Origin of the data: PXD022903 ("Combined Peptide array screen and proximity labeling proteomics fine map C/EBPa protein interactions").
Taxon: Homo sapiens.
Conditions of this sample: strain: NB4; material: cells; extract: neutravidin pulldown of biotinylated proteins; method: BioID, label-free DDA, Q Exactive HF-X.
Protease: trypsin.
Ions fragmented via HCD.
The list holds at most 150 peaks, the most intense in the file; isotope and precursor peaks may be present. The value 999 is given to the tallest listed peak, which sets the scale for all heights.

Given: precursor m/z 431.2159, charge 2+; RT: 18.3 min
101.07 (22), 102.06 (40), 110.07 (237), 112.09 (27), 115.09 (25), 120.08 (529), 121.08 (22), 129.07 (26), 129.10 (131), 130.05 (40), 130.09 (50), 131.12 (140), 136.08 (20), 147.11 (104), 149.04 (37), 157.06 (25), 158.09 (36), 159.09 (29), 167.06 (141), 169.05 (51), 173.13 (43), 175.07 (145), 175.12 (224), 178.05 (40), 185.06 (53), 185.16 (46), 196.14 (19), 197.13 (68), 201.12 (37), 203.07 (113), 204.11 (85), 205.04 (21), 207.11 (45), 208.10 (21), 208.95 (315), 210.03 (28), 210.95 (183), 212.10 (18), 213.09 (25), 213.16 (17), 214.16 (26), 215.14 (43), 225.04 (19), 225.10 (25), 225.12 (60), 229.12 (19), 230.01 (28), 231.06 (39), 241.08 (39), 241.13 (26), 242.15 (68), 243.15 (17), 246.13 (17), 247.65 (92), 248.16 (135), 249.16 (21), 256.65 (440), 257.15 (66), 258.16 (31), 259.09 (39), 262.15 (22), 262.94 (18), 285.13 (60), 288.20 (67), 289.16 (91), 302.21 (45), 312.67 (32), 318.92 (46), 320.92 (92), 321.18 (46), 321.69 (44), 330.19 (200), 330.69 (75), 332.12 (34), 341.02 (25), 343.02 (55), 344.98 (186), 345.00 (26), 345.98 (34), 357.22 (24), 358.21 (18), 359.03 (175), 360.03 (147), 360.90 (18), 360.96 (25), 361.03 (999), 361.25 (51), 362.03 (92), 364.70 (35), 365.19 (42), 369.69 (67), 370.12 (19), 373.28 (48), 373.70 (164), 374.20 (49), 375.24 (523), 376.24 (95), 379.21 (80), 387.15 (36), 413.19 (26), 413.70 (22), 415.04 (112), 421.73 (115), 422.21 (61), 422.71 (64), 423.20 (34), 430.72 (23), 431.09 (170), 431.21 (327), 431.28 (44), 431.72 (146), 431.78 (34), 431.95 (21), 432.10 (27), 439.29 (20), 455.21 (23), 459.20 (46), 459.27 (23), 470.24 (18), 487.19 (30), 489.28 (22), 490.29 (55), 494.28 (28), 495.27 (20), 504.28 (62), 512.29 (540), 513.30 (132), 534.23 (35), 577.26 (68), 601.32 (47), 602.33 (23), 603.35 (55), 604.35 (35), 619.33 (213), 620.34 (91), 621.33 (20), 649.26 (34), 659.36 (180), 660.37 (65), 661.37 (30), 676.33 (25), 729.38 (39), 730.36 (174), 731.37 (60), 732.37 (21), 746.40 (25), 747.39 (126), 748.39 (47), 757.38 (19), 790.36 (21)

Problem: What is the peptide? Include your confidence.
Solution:
1. DSFHSLR - confident, 99%

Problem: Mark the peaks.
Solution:
512.29  y4
120.08  immonium F
375.24  y3
256.65  y4^2+
431.21  precursor^2+
110.07  immonium H
175.12  y1
330.19  y5^2+
659.36  y5
373.70  y6^2+
431.72  precursor^2+ iso1
175.07  a2
513.30  y4 iso1
203.07  b2
376.24  y3 iso1
247.65  y4-18^2+
330.69  y5^2+ iso1
288.20  y2
257.15  y4^2+ iso1
660.37  y5 iso1
422.71  precursor-18^2+ iso1
422.21  precursor-18^2+
285.13  FH internal
185.06  b2-18
374.20  y6^2+ iso1
321.18  y5-18^2+
459.20  a4
173.13  SL-28 internal
365.19  y6-17^2+
201.12  SL internal
158.09  y1-17
364.70  y6-18^2+
332.12  b3-18
661.37  y5 iso2
487.19  b4
494.28  y4-18
112.09  immonium R-17
746.40  y6
225.10  HS internal
357.22  y3-18
121.08  immonium F iso1
495.27  y4-17
358.21  y3-17